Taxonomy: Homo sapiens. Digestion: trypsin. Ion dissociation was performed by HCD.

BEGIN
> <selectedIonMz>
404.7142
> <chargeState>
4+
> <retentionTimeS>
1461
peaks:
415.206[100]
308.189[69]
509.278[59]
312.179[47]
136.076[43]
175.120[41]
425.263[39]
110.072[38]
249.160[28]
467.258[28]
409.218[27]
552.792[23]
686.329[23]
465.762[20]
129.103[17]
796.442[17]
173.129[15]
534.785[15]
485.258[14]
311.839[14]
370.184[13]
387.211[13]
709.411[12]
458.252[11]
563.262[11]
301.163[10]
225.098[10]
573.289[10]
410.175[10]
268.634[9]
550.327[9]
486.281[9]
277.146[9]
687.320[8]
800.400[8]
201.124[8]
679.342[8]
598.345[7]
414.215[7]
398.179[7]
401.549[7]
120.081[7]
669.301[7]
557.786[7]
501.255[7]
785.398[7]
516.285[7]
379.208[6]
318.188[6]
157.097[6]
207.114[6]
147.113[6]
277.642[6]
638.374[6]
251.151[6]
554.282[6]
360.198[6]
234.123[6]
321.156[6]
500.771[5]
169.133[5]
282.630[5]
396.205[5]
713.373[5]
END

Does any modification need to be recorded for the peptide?
Modifications to report: none.

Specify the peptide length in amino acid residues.
15 amino acid residues.

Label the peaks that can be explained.
m/z 175.120: y1 +R
m/z 308.189: y5++
m/z 409.218: y7++ +SD
m/z 465.762: y8++ +L
m/z 509.278: y9++ +S
m/z 552.792: y10++ +S
m/z 301.163: b3 +RSG
m/z 415.206: b4 +N
m/z 686.329: b7 +PSS
m/z 557.786: b11++
m/z 485.258: y4-NH3
m/z 598.345: y5-NH3
m/z 713.373: y6-NH3
m/z 800.400: y7-NH3
m/z 398.179: b4-NH3
m/z 669.301: b7-NH3
m/z 387.211: a4
m/z 173.129: internal SL-CO
m/z 201.124: internal SL

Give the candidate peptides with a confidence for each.
RSGNPSSLSDIGNRR (0.99)

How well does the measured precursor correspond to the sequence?
The calculated m/z is 404.7119, so the error is +5.6 ppm.

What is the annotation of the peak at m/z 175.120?
The identity of the m/z 175.120 peak is y1: the last residue (R), charge 1+.